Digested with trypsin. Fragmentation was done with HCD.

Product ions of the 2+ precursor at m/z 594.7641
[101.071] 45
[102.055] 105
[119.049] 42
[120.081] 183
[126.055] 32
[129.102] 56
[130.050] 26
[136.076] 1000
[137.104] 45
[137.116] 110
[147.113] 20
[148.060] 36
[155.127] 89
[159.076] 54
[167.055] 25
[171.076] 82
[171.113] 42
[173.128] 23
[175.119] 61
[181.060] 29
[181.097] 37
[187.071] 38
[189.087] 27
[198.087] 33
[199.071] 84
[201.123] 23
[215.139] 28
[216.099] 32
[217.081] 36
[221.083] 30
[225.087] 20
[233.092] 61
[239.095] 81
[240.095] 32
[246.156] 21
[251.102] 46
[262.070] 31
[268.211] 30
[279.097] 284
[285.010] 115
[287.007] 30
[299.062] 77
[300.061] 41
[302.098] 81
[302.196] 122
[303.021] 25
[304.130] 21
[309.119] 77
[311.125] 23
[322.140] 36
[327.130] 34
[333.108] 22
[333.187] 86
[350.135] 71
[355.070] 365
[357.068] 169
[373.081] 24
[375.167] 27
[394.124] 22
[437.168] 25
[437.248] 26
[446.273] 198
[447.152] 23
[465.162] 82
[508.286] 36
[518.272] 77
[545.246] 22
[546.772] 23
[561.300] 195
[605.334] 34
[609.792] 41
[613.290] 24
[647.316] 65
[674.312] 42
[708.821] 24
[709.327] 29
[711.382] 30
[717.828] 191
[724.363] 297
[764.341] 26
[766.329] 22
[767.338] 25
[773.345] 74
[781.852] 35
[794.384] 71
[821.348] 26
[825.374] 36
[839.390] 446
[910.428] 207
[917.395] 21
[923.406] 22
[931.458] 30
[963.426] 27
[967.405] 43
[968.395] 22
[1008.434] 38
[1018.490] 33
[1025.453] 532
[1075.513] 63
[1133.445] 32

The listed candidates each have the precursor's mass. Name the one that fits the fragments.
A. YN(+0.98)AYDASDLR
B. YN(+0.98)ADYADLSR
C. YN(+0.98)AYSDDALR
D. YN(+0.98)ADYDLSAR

Option D: YN(+0.98)ADYDLSAR.

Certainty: confident
Peak labels:
* 175.119 = y(1)
* 246.156 = y(2)
* 333.187 = y(3)
* 446.273 = y(4)
* 561.300 = y(5)
* 724.363 = y(6)
* 839.390 = y(7)
* 910.428 = y(8)
* 1025.453 = y(9)
* 279.097 = b(2)
* 350.135 = b(3)
* 465.162 = b(4)
* 1008.434 = y(9)-NH3
* 262.070 = b(2)-NH3
* 333.108 = b(3)-NH3
* 447.152 = b(4)-H2O
* 251.102 = a(2)
* 322.140 = a(3)
* 437.168 = a(4)
* 159.076 = internal SA
* 173.128 = internal LS-CO
* 187.071 = internal N(+0.98)A
* 201.123 = internal LS
* 302.098 = internal N(+0.98)AD
* 394.124 = internal DYD
* 136.076 = imm Y